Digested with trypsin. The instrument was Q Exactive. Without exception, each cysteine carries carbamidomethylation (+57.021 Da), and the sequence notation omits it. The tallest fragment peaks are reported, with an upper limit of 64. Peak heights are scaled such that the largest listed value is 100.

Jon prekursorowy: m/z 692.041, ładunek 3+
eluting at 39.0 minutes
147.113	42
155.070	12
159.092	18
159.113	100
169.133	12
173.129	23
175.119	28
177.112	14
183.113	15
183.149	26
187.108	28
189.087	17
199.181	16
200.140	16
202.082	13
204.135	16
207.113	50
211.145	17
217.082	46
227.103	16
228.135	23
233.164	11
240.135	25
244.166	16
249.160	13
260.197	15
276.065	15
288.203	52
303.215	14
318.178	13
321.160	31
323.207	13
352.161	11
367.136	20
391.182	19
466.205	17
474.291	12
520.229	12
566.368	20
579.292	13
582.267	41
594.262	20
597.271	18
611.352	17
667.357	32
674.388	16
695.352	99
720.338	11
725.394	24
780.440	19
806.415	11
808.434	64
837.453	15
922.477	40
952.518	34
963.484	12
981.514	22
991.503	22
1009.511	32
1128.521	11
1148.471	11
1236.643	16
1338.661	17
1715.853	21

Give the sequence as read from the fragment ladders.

The precursor at m/z 692.041, charge 3+, has a neutral mass of 2073.101 Da.

y series, read from the C-terminus, beginning at water plus a proton (19.018):
y1 147.113: +128.095 = K
y2 260.197: +113.084 = L/I
y4 474.291: +214.094 = possibly D + V (order not shown)
y5 611.352: +137.061 = H
y6 725.394: +114.042 = N
y8 952.518: +227.124 = possibly A + R, or L/I + N, or Q + V (order not shown)
Mass difference, last y ion to MH+: 1121.59 = a gap, left open

b series (read from the N-terminus; start 1.007, a proton):
b(n) 582.267: +581.260 = a gap, left open
b(n) 695.352: +113.085 = L/I
b(n) 808.434: +113.082 = L/I
b(n) 922.477: +114.043 = N
b(n) 1009.511: +87.034 = S
b(n) 1236.643: +227.132 = possibly A + R, or L/I + N, or Q + V (order not shown)
b(n) 1715.853: +479.210 = a gap, left open
Last b ion to MH+ minus water: 340.24 = a gap, left open

Between the cleavages of b 1009.511 and y 952.518, by the precursor mass: 113.09 = L/I
Between the cleavages of b 1236.643 and y 952.518, by the precursor mass: 114.05 = N
Between the cleavages of b 1236.643 and y 725.394, by the precursor mass: 113.08 = L/I
Between the cleavages of b 1715.853 and y 474.291, by the precursor mass: 115.03 = D
Between the cleavages of b 1715.853 and y 260.197, by the precursor mass: 99.07 = V

So far the sequence reads [gap 581.260]LLNSLNLNHDVLK, with masses in place of the unread parts. L stands for leucine or isoleucine, which have the same mass.

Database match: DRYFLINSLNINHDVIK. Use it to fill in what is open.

581.260 = DRYF (calculated 581.260)
Total: 2073.101 Da calculated, 2073.101 Da from the precursor.

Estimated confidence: confident
Peak assignments: 147.11 y1, 260.20 y2, 352.16 internal-HDV, 367.14 internal-NHD, 466.21 internal-NHDV, 474.29 y4, 582.27 b4, 611.35 y5, 667.36 a5, 695.35 b5, 725.39 y6, 780.44 a6, 808.43 b6, 922.48 b7, 952.52 y8, 981.51 a8, 991.50 b8-H2O, 1009.51 b8, 1236.64 b10, 1715.85 b14